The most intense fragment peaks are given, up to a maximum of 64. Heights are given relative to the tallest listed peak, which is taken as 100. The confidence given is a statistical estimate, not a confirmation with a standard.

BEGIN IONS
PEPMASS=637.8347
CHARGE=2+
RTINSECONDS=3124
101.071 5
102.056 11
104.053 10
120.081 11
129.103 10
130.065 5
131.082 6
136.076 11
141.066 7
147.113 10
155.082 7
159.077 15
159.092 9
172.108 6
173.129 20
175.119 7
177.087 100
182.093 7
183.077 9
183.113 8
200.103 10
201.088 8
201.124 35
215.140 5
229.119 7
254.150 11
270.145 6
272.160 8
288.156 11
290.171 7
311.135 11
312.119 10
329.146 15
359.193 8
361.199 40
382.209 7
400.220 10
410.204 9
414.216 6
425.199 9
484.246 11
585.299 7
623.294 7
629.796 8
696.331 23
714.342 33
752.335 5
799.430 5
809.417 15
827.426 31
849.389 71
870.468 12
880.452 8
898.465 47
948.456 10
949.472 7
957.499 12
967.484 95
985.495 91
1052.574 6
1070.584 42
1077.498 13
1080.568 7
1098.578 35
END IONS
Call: EALRDEIASLSA
ID confidence: 0.99
Modifications: none | Elemental formula: C53H91N15O21 | Theoretical neutral mass: 1273.6514 Da | Precursor mass error: +2.7 ppm | Backbone bonds with an ion: 7 of 11 | Peptide ends: one end was not made by the enzyme | Order not fixed by the main ion series: E1-A2, L3-D5, S11-A12
Labelled peaks: 102.056 -> a1, 159.077 -> y2-18, 173.129 -> int(SL-28), 177.087 -> y2, 183.077 -> b2-18, 183.113 -> int(SL-18), 201.088 -> b2, 201.124 -> int(SL), 270.145 -> int(SLS-18), 272.160 -> y3-18, 288.156 -> int(SLS), 290.171 -> y3, 359.193 -> y4-18, 414.216 -> b7^2, 484.246 -> b9-18^2, 585.299 -> b5, 696.331 -> b6-18, 714.342 -> b6, 799.430 -> a7, 809.417 -> b7-18, 827.426 -> b7, 870.468 -> a8, 880.452 -> b8-18, 898.465 -> b8, 957.499 -> a9, 967.484 -> b9-18, 985.495 -> b9, 1070.584 -> a10, 1080.568 -> b10-18, 1098.578 -> b10

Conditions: The specimen is from Actinia fragacea. Sample details: extract: SDT buffer protein extract, trypsin digest. Peptides were produced with trypsin as the protease. The measurements used Q Exactive HF as the mass spectrometer and HCD for fragmentation.